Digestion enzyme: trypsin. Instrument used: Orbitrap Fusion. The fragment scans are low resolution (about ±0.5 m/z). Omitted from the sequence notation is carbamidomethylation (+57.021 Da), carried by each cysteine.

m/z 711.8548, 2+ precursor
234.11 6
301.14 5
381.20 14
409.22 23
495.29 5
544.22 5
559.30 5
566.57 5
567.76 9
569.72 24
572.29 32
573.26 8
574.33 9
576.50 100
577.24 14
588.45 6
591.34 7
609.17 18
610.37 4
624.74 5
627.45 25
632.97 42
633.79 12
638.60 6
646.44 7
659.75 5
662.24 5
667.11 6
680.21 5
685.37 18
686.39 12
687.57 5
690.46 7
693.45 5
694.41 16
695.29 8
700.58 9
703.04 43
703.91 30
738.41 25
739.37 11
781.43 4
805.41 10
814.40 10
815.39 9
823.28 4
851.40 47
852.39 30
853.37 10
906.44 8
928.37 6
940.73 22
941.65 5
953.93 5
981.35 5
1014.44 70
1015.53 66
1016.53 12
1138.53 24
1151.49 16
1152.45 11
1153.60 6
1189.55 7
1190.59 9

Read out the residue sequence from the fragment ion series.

A precursor at m/z 711.8548 with charge 2+ means a neutral mass of 1421.695 Da.

y series from the C-terminal end, starting value H2O + H+ (19.018):
y2 234.11: +215.09 = a gap (could be K/Q + S, or N + T, in either order)
y3 381.20: +147.09 = F
y 495.29: +114.09 = a gap consistent with N, or G + G
y 609.17: +113.88 = N
y 738.41: +129.24 = E
y 851.40: +112.99 = L/I
y 1014.44: +163.04 = Y
y 1151.49: +137.05 = H
The whole peptide (MH+) lies 271.21 above the last y ion, matching a gap (could be D + R, in either order)

b fragments, read from the N-terminus, starting with one proton (1.007):
b 409.22: +408.21 = a gap, left open
b 572.29: +163.07 = Y
b 685.37: +113.08 = L/I
b 814.40: +129.03 = E
b 928.37: +113.97 = N
b 1189.55: +261.18 = a gap (could be C(+57.02) + T, or F + N, or M(+15.99) + N, in either order)
Going from the last b ion to the whole peptide (MH+ minus water): 215.14 = a gap (could be K/Q + S, or N + T, in either order)

These singly charged ions give only part of the sequence: [271.21 Da]HYLEN[114.09 Da]F[215.09 Da]. I and L are not distinguished.

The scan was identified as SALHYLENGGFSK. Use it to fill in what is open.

SAL accounts for the 271.21 gap (calc. 271.153).
GG accounts for the 114.09 gap (calc. 114.043).
SK accounts for the 215.09 gap (calc. 215.127).
Its calculated mass is 1421.694 Da, and the precursor gives 1421.695.

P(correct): 99%
Ion assignments:
- y10^2, 576.50
- y9, 1014.44
- y8, 851.40
- prec-H2O^2, 703.04
- y11^2, 632.97
- b5, 572.29
- y8 13C, 852.39
- y7, 738.41
- b4, 409.22
- y6, 609.17
- b6, 685.37
- y10, 1151.49
- y3, 381.20
- y7 13C, 739.37
- y10 13C, 1152.45
- b7, 814.40
- b5 13C, 573.26
- y6-H2O, 591.34
- b11, 1189.55
- y2, 234.11
- b8, 928.37
- a5, 544.22
- y5, 495.29